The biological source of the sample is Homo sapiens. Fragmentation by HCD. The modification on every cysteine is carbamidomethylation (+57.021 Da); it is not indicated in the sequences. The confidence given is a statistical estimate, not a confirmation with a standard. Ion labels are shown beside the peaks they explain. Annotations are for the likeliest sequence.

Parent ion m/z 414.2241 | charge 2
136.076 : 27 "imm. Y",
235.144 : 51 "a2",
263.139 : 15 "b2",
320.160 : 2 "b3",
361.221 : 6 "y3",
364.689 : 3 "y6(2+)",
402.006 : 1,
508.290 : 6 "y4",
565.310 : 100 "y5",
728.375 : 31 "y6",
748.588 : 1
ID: VYGFVSR
Posterior probability: 0.98
Mods: none; Calculated monoisotopic mass: 826.4337 Da; Error: -0.1 ppm; Matched intensity: 99%; Bond coverage: 4 of 6; Taxon: Homo sapiens; Neutral mass: 826.434 Da; Stretches of unproven order: V5-R7